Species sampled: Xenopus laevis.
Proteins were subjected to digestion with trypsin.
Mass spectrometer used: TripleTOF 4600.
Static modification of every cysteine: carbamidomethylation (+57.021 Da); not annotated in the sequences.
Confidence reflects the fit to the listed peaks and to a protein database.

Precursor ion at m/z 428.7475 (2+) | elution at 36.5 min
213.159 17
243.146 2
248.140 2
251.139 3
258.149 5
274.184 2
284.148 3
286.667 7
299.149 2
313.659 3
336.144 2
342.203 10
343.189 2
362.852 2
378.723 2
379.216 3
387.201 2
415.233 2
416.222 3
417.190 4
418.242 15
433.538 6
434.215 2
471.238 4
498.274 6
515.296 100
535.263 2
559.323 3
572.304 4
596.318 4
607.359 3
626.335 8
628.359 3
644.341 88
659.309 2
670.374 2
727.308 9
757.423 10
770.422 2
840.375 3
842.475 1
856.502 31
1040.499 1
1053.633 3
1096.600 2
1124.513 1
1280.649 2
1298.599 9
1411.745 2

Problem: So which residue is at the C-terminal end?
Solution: It is arginine (R).

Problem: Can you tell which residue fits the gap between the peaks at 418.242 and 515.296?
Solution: The gap is 97.054, which matches proline (P), residue mass 97.053.

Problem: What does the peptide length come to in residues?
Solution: It has 8 residues.

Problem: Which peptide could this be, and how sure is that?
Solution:
- VIEPGSVR	0.99

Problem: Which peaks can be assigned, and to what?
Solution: y5 515.296 | y6 644.341 | b2 213.159 | y4 418.242 | b3 342.203 | y7 757.423 | y6-H2O 626.335 | y5-NH3 498.274 | y5(2+) 258.149 | y7(2+) 379.216 | y2 274.184

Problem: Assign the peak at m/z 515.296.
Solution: You are looking at y5 at m/z 515.296, which corresponds to the last 5 residues (PGSVR), charge 1+.

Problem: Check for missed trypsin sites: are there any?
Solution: No, none.